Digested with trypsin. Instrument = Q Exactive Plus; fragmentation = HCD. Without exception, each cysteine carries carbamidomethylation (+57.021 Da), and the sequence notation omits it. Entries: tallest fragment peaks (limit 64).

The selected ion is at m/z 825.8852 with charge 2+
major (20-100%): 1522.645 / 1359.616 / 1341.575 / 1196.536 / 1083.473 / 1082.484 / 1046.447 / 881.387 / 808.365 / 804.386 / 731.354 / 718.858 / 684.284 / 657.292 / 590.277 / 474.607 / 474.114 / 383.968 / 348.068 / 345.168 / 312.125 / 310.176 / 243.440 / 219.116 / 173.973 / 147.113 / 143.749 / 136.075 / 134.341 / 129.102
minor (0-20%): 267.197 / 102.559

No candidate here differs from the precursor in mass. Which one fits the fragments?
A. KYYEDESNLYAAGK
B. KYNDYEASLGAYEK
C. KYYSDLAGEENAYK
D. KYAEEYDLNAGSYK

C, namely KYYSDLAGEENAYK.

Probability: 0.99
Matched peaks: 147.113 is y(1)+, 310.176 is y(2)+, 881.387 is y(8)+, 1196.536 is y(11)+, 1359.616 is y(12)+, 1522.645 is y(13)+, 657.292 is b(5)+, 1341.575 is b(12)+, 129.102 is y(1)-H2O+, 136.075 is imm. Y